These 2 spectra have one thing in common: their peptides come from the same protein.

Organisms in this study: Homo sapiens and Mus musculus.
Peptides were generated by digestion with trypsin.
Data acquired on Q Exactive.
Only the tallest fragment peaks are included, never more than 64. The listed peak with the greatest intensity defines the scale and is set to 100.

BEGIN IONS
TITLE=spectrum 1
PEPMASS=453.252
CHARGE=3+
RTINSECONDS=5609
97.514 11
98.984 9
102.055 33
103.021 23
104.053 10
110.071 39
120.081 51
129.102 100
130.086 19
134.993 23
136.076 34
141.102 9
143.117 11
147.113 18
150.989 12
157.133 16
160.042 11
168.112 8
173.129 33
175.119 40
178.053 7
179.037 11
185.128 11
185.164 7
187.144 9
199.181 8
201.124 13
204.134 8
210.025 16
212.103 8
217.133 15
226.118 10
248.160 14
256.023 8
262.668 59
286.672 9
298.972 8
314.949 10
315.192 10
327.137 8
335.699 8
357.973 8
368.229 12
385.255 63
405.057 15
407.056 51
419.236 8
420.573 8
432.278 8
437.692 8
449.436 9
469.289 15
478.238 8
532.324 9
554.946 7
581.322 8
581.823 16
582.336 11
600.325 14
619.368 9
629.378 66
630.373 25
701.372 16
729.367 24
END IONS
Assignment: ALRQMEPFPLR (confidence 0.99)
Fragment ions:
y1	175.12
y3	385.26
y4	532.32
y5	629.38
y5(2+)	315.19
b2	185.13
b4	469.29
b5	600.33
b6	729.37
y3-17	368.23
b8-18(2+)	478.24
a2	157.13
a6	701.37
Imm-E	102.06
Imm-M	104.05
Imm-F	120.08

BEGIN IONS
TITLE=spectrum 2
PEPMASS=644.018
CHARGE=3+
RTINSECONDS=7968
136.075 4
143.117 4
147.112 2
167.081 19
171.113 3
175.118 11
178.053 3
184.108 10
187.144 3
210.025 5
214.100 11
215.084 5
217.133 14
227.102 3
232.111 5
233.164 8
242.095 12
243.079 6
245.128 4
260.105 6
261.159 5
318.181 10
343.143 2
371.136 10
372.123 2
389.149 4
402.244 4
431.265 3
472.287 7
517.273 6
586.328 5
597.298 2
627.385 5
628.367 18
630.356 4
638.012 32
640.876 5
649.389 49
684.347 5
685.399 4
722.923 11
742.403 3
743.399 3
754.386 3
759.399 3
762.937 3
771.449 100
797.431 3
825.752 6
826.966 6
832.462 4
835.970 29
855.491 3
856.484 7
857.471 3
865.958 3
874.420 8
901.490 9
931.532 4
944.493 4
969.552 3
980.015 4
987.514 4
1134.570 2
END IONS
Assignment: QMEPFPLRVFVNPSLR (confidence 0.99)
Fragment ions:
y1	175.12
y4	472.29
y5	586.33
y6	685.40
y7	832.46
y8	931.53
y11(2+)	649.39
y12(2+)	722.92
y13(2+)	771.45
y14(2+)	835.97
y15(2+)	901.49
b2	260.11
b3	389.15
y11-17(2+)	640.88
y13-17(2+)	762.94
y14-18(2+)	826.97
b2-18	242.10
b2-17	243.08
b3-18	371.14
b3-17	372.12
a2	232.11
precursor-18(3+)	638.01
internal PF-28	217.13
internal EP	227.10
internal PF	245.13
Likely interfering peptide: GLFIIDPNGVIK, 2+, precursor 643.38. Ions: y1 147.11, b2 171.11, b3 318.18, b4 431.27, y6 627.39, y7 742.40, y8 855.49

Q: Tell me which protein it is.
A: Peptide deformylase, mitochondrial (PDF, Q9HBH1, Homo sapiens).

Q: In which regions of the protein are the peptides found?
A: ALRQMEPFPLR (141-151), QMEPFPLRVFVNPSLR (144-159).

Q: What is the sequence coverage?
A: 19 of 243 residues covered (8%).